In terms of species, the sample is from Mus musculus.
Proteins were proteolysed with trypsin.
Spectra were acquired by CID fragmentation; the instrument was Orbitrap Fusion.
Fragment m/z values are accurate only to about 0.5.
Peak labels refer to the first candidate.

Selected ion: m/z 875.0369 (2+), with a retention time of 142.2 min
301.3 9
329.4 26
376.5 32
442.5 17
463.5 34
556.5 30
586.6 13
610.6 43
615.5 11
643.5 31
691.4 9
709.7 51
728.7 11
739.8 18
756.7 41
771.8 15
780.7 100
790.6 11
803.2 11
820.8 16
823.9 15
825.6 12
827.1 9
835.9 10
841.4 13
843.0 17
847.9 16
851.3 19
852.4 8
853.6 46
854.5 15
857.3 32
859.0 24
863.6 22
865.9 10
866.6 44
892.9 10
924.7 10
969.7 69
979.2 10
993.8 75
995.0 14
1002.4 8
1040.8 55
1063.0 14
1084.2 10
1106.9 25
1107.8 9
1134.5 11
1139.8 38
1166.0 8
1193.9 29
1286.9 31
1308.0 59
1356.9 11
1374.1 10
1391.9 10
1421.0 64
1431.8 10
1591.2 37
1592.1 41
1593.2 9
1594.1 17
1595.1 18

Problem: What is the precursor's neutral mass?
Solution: 1748.059 Da, from (m/z − 1.00728) × 2.

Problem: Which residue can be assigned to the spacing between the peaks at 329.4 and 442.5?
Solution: Spacing 113.1 -> leucine or isoleucine (L/I), residue mass 113.1.

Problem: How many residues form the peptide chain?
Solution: 12 amino acid residues.

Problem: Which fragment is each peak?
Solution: a1+ (301.3) | b1+ (329.4) | y1+ (376.5) | b2+ (442.5) | y2+ (463.5) | b3+ (556.5) | y3+ (610.6) | a4+ (615.5) | b4+ (643.5) | y4+ (709.7) | a5+ (728.7) | b5-NH3+ (739.8) | b5+ (756.7) | y5+ (780.7) | b6-NH3+ (853.6) | b6-NH3+ M+1 (854.5) | b7+ (969.7) | y7+ (993.8) | y7+ M+1 (995.0) | b8+ (1040.8) | y8+ (1106.9) | y8+ M+1 (1107.8) | b9+ (1139.8) | y9+ (1193.9) | b10+ (1286.9) | y10+ (1308.0) | b11-NH3+ (1356.9) | y11+ (1421.0)

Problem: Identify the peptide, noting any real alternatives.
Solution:
1. [TMT6plex]-VLNSINVAVFSK[TMT6plex] (99%)

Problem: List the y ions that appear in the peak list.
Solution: y1, y2, y3, y4, y5, y7, y8, y9, y10 and y11.

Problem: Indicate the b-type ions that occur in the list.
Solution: b1, b2, b3, b4, b5, b7, b8, b9 and b10.